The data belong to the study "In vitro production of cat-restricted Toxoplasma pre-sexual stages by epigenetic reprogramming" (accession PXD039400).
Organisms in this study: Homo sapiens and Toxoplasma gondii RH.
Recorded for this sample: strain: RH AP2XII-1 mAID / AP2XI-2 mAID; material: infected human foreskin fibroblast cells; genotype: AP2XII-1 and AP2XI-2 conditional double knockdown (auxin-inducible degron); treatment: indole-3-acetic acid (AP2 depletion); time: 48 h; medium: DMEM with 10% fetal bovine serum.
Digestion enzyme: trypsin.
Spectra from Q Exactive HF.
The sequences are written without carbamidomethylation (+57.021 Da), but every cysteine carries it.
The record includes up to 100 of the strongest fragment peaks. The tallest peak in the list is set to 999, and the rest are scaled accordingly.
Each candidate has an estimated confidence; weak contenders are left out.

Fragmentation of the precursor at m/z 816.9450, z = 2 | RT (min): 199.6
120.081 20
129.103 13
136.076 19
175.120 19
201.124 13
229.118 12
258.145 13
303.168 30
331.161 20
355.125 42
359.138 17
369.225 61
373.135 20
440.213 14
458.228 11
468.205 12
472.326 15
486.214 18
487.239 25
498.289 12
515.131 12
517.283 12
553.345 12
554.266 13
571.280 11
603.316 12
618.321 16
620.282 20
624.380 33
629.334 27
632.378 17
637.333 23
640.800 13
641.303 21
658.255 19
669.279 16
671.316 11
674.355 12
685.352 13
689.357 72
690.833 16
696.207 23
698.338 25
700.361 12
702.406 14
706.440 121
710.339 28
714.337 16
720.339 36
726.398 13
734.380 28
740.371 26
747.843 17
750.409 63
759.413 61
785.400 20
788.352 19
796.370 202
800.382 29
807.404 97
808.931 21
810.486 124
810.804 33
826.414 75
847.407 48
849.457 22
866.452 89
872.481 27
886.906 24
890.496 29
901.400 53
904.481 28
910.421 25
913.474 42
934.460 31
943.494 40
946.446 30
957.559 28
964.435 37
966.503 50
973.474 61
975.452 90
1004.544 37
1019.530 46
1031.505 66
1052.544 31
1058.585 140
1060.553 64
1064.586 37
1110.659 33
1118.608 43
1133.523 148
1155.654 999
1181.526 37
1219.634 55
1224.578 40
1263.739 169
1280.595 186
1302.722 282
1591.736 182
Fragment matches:
imm F	120.081
y1	175.120
int. SVA	258.145
a4	303.168
b4	331.161
y3	369.225
y5	553.345
int. PTFSVA	603.316
y6	624.380
y8	810.486
b9	910.421
y9	957.559
y10	1058.585
y11	1155.654
y12	1302.722
ID: SSGVFPTFSVAAIPPR
P(correct): 99%
Calculated mass: 1631.8671 Da | Mass error: +5.1 ppm | Matched intensity: 35% | Protein's organism: Toxoplasma gondii | Neutral mass: 1631.875 Da | Order taken from the database: S1-V4, A12-I13
Probably mixed in: EENLISATPDVFCFHATENVR, charge 3, m/z 817.06; its peaks: b3 373.135, y5 618.321, y6 689.357, y7 826.414, y9 1133.523, y13 1591.736